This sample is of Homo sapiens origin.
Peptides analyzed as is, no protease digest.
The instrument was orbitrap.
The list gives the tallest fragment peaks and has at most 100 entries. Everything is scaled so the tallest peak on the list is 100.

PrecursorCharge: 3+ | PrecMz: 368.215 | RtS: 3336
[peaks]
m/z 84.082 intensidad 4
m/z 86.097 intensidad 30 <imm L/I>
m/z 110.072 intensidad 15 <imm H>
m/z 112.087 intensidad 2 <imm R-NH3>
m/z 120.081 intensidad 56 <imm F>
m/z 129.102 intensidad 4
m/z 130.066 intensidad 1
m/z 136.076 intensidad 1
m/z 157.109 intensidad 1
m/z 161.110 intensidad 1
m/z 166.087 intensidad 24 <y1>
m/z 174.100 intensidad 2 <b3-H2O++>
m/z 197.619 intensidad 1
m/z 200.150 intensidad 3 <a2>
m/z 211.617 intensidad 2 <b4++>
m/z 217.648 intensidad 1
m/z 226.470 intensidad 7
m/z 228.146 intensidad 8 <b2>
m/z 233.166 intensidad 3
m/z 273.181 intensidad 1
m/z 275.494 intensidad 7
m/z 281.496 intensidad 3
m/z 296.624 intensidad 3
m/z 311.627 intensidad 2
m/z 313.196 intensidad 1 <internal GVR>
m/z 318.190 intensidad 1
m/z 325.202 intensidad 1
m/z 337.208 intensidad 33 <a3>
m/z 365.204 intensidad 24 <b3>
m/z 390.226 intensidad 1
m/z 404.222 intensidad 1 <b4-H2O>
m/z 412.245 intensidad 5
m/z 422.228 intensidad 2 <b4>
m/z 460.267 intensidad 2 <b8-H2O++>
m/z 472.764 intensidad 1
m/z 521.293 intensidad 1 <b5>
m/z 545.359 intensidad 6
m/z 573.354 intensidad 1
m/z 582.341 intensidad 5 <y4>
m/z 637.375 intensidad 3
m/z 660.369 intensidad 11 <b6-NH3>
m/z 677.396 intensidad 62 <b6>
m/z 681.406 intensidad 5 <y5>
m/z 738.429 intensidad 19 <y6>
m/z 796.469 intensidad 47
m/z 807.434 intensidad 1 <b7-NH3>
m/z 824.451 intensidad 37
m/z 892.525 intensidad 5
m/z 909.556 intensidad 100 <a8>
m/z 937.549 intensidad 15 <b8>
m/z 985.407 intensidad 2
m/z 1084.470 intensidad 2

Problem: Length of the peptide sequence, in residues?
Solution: 9 residues.

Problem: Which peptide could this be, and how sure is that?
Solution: RAHGVRFIF
Confidence in the match: 99%

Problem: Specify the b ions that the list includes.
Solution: b2, b3, b4, b5, b6 and b8.

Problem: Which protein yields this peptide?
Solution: 2-hydroxyacyl-CoA lyase 2 (ILVBL, A1L0T0), residues 63 to 71.

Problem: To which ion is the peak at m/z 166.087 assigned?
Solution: Identity of m/z 166.087: y1 - the last residue (F), charge 1+.